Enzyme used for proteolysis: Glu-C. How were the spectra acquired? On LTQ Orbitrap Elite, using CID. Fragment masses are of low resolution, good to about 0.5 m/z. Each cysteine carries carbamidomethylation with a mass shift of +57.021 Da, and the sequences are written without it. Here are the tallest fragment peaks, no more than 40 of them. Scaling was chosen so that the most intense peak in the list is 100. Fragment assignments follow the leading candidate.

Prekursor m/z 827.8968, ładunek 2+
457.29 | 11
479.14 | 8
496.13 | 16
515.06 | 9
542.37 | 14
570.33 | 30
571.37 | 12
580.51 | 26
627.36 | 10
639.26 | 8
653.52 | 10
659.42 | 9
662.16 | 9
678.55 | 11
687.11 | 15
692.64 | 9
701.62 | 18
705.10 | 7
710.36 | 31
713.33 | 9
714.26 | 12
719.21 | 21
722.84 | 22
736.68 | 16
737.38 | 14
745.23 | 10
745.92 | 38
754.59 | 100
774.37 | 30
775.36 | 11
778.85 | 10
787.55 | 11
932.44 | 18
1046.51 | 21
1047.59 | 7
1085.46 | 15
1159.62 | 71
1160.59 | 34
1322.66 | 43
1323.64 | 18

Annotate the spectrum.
[(496.13, "y4"), (1085.46, "y10"), (457.29, "b4"), (570.33, "b5"), (627.36, "b6"), (774.37, "b7"), (932.44, "b9"), (1046.51, "b10"), (1159.62, "b11"), (580.51, "b11++"), (1322.66, "b12"), (754.59, "b14++"), (479.14, "y4-NH3"), (542.37, "a5"), (571.37, "b5 isotope"), (775.36, "b7 isotope"), (1047.59, "b10 isotope"), (1160.59, "b11 isotope"), (1323.64, "b12 isotope")]

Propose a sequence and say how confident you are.
  TARQLGM[Oxidation]GTNIYNAE - confident

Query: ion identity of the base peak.
mz=754.59; ion=b14++; description=the first 14 residues (TARQLGMGTNIYNA), charge 2+

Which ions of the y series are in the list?
y4 and y10.

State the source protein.
Plasma membrane ATPase 1 (pma1, P09627), residues 566 to 580.